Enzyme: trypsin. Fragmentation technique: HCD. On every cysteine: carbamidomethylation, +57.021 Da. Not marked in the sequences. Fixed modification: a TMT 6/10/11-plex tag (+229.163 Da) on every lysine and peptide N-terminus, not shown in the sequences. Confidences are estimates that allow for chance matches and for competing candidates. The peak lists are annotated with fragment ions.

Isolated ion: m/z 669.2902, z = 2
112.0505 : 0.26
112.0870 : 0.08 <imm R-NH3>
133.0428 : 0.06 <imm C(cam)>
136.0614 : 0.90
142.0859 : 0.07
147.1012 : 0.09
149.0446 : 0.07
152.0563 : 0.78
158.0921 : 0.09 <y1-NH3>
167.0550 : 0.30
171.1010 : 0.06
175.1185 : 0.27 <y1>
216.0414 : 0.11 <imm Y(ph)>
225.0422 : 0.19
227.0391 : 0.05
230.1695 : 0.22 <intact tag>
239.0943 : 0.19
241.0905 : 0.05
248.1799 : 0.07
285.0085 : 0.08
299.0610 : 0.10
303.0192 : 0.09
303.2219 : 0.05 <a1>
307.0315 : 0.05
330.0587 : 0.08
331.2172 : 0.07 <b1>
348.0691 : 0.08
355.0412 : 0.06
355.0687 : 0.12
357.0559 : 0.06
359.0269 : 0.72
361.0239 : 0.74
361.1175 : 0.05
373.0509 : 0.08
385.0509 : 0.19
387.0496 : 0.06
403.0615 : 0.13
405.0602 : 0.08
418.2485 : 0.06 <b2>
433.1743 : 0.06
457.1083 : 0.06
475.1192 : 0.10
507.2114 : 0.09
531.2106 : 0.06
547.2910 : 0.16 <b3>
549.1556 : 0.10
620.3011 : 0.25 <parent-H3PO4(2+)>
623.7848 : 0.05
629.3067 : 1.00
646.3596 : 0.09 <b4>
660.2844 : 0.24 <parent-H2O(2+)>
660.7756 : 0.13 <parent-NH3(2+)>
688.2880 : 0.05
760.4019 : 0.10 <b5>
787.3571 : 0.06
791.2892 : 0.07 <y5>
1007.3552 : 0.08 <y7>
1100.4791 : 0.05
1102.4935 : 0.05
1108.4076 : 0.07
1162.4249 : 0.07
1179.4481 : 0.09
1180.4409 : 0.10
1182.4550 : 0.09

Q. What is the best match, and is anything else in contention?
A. TSEVNCY[+79.9663]R (confidence 99%)

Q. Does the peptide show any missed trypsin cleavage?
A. Zero.

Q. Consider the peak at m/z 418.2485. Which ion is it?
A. That's b2 at m/z 418.2485, in other words the first 2 residues (TS), charge 1+.